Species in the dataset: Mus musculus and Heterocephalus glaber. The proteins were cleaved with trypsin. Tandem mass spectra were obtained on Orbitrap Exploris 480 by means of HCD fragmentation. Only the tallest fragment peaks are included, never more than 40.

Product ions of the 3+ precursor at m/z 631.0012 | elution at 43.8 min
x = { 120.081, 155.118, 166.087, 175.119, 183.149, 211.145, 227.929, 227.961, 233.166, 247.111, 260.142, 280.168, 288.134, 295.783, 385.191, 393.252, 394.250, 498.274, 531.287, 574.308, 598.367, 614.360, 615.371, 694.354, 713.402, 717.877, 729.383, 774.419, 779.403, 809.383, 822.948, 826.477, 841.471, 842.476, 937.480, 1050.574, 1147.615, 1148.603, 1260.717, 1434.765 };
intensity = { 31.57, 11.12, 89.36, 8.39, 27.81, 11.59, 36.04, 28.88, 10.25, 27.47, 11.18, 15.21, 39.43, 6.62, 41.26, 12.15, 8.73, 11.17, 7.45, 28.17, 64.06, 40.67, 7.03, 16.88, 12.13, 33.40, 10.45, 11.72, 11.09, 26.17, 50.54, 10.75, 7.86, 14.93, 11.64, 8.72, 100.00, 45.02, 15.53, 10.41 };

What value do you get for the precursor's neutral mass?
By the relation M = (m/z − 1.00728) × 3, M is 1889.982 Da.

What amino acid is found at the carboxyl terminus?
The residue is arginine (R).

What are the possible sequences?
VM[Oxidation]PIC[Propionamide]LPLKDYAEVGR (prob. 90%)

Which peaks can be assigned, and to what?
y1 at 175.12 | b2 at 247.11 | b3-CH4SO at 280.17 | int PIC[Propionamide] at 385.19 | b4-CH4SO at 393.25 | int PIC[Propionamide]L at 498.27 | y5 at 531.29 | y10++ at 574.31 | y6 at 694.35 | y12++ at 717.88 | y13++ at 774.42 | y7 at 809.38 | y14++ at 822.95 | y8 at 937.48 | y9 at 1050.57 | y10 at 1147.62 | y11 at 1260.72 | y12 at 1434.77

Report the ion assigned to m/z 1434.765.
m/z 1434.765 is assigned as y12, that is, the last 12 residues (CLPLKDYAEVGR), charge 1+.

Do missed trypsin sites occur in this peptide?
1, on the C-terminal side of K9.